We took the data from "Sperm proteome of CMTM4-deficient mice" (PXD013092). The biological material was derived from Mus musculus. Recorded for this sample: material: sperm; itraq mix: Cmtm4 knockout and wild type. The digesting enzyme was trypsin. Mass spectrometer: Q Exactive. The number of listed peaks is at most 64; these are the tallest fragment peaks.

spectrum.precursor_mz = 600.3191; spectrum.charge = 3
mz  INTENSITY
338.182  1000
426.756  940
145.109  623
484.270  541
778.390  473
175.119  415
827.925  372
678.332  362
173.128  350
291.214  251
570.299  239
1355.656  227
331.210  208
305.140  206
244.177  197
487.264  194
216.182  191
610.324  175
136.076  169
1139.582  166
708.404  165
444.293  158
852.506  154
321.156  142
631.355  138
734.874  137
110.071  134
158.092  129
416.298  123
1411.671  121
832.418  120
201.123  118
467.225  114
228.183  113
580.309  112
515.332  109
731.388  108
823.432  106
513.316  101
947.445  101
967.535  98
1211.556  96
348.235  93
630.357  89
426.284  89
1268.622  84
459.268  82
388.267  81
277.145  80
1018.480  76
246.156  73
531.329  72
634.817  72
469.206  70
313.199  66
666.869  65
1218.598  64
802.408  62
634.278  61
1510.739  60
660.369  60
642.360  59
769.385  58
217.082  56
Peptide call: (itraq4)-VSISEGDDK(itraq4)IEYR 0.99
Molecular formula: C72[13C]6H127N19[15N]2O27 | Monoisotopic mass: 1797.9352 Da | Error: +0.1 ppm | Bonds covered: 11 of 12 | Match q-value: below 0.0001 | Source protein: rRNA 2'-O-methyltransferase fibrillarin (Fbl, P35550) | Taxon: Mus musculus | Observed mass: 1797.935 Da
Identified fragments: Imm-Y at 136.076; tag ion at 145.109; y1-NH3 at 158.092; internal-SI-CO at 173.128; y1 at 175.119; internal-SI at 201.123; a1 at 216.182; internal-SE at 217.082; b1 at 244.177; b2-H2O at 313.199; y2-NH3 at 321.156; b2 at 331.210; y2 at 338.182; a3 at 416.298; b3-H2O at 426.284; y5^2+ at 426.756; b3 at 444.293; y3 at 467.225; y6^2+ at 484.270; b4-H2O at 513.316; internal-K(itraq4)IE at 515.332; b4 at 531.329; y8^2+ at 570.299; y4 at 580.309; b9^2+ at 610.324; internal-DK(itraq4)IE at 630.357; y9^2+ at 634.817; b5-H2O at 642.360; b5 at 660.369; b10^2+ at 666.869; y10^2+ at 678.332; b11^2+ at 731.388; y11^2+ at 734.874; y12-H2O^2+ at 769.385; y12^2+ at 778.390; b7 at 832.418; y5 at 852.506; b8 at 947.445; y6 at 967.535; y8 at 1139.582; y9 at 1268.622; y10 at 1355.656